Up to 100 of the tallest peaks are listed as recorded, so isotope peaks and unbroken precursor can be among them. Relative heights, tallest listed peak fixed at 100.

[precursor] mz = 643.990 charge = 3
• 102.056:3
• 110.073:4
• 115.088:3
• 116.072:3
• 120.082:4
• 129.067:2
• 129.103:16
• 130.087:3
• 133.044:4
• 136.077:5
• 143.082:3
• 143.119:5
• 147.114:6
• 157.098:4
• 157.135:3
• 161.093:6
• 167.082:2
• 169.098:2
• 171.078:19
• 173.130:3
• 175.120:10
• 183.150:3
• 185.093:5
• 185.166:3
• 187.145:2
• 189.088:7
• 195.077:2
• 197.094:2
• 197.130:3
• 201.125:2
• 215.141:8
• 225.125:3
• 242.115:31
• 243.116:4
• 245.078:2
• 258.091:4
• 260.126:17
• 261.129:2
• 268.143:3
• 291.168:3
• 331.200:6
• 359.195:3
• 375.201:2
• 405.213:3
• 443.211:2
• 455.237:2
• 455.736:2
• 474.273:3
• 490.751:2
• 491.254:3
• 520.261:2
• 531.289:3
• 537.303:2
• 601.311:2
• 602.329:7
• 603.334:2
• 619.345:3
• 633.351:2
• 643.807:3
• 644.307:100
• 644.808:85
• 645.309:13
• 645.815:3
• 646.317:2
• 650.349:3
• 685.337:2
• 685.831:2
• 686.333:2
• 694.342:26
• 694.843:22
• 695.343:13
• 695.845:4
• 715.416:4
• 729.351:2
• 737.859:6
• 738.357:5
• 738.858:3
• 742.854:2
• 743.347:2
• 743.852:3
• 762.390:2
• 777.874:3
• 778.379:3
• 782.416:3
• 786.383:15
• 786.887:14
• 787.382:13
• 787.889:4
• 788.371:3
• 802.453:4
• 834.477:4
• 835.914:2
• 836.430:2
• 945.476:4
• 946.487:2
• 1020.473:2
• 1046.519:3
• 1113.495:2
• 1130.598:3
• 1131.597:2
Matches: {"TSAVPSPC(+57.02)GKYYTLNGSK": 0.99}
PTMs: carbamidomethylation on C8
Chemical formula: C84H132N22O28S
Bonds covered: 12 of 17
Protein match: Very long-chain specific acyl-CoA dehydrogenase, mitochondrial (ACADVL, P49748)
Protein positions: 230-247
Protein's organism: Homo sapiens
Precursor neutral mass: 1928.948 Da
Ions assigned: 129.103 (y1-H2O) | 130.087 (y1-NH3) | 133.044 (imm(C(cam))) | 136.077 (imm(Y)) | 147.114 (y1) | 157.098 (internal-PS-CO) | 161.093 (a2) | 167.082 (internal-PS-H2O) | 171.078 (b2-H2O) | 185.093 (internal-PS) | 187.145 (internal-TL-CO) | 189.088 (b2) | 197.130 (internal-VP) | 215.141 (internal-TL) | 242.115 (b3-H2O) | 243.116 (b3-H2O iso1) | 258.091 (internal-PC(+57.02)) | 260.126 (b3) | 261.129 (b3 iso1) | 291.168 (y3) | 331.200 (a4) | 359.195 (b4) | 405.213 (y4) | 443.211 (internal-PC(+57.02)GK) | 619.345 (y6) | 685.337 (y12-H2O²⁺) | 694.342 (y12²⁺) | 694.843 (y12²⁺ iso1) | 695.343 (y12²⁺ iso2) | 695.845 (y12²⁺ iso3) | 729.351 (y13-NH3²⁺) | 737.859 (y13²⁺) | 738.357 (y13²⁺ iso1) | 738.858 (y13²⁺ iso2) | 777.874 (y14-NH3²⁺) | 778.379 (y14-NH3²⁺ iso1) | 782.416 (y7) | 786.383 (y14²⁺) | 786.887 (y14²⁺ iso1) | 787.382 (y14²⁺ iso2) | 787.889 (y14²⁺ iso3) | 835.914 (y15²⁺) | 945.476 (y8) | 946.487 (y8 iso1) | 1130.598 (y10) | 1131.597 (y10 iso1)

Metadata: Sample source (organism): Homo sapiens. Experimental condition: method: Q Exactive, LC-MS/MS. Proteolysis: trypsin. The peptide ions were fragmented by HCD.